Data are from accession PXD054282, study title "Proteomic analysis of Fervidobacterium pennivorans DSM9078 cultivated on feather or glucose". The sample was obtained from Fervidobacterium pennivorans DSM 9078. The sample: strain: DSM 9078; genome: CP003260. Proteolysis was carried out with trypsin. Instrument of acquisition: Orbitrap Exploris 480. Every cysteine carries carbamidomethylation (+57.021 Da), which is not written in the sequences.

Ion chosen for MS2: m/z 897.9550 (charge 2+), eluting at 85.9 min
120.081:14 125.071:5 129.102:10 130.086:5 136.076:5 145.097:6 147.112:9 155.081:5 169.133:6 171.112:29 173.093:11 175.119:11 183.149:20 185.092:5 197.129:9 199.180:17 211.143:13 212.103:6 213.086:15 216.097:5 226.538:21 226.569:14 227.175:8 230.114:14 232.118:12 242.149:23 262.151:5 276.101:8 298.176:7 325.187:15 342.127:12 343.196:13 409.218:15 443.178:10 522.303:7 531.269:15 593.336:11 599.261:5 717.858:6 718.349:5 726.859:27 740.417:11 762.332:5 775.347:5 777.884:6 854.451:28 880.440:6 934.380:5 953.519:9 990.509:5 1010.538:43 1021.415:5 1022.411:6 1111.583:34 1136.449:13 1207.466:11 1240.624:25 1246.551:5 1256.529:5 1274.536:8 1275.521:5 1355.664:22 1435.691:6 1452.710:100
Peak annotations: 1452.710 [y13] | 1010.538 [y9] | 1111.583 [y10] | 171.112 [b2] | 854.451 [y7] | 726.859 [y13++] | 1240.624 [y11] | 242.149 [b3] | 1355.664 [y12] | 325.187 [b4-H2O] | 213.086 [PD internal] | 409.218 [y3] | 120.081 [immonium F] | 230.114 [GAT internal] | 343.196 [b4] | 342.127 [PDE internal] | 740.417 [y6] | 593.336 [y5] | 175.119 [y1] | 173.093 [AT internal] | 443.178 [TPDE internal] | 953.519 [y8] | 522.303 [y4] | 1435.691 [y13-NH3] | 717.858 [y13-H2O++] | 145.097 [AT-CO internal] | 212.103 [GAT-H2O internal] | 262.151 [y2] | 155.081 [AT-H2O internal] | 718.349 [y13-NH3++] | 185.092 [PD-CO internal]
Proposed peptide: LGATPDETGVNFAIFSR
Confidence in the match: 0.99
Monoisotopic mass: 1793.8948 Da
Precursor error: +0.4 ppm
Explained intensity: 66%
Cleavages seen: 15 of 16
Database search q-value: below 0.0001
Source protein: Glycogen debranching enzyme GlgX (Ferpe_0213, H9UA21)
Position in protein: 26-42
Taxon: Fervidobacterium pennivorans
Neutral mass: 1793.895 Da